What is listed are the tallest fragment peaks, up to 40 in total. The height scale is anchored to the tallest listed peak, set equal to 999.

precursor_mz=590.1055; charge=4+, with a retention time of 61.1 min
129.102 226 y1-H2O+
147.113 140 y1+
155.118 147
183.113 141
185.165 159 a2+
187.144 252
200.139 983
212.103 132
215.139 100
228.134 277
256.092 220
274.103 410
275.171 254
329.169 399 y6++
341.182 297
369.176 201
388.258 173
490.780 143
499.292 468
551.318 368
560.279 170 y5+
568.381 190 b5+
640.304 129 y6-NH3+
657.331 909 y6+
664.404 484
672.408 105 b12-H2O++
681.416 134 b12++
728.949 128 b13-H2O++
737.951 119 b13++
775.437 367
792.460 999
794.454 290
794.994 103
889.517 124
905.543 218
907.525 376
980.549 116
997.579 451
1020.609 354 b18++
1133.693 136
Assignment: VLKNIITEIIHSILLPNQNGK
Reliability: 0.90
Runners-up: none
PTMs: none
Monoisotopic mass: 2356.3842 Da
Share of listed intensity explained: 28%
Protein match: BPI fold-containing family B member 1 (BPIFB1, Q8TDL5)
Measured neutral mass: 2356.393 Da
Residues whose order the peaks leave open: V1-I5, I6-S12, N17-Q18, N19-G20
Further peaks fit a co-eluting peptide: GDTIQLYLGAK/2 at m/z 589.83, with b3+ at 274.103 | y3+ at 275.171 | y4+ at 388.258 | y5+ at 551.318 | y6+ at 664.404 | y7+ at 792.460 | y8+ at 905.543

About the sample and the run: Taxon: Homo sapiens. Spectra were acquired by HCD fragmentation.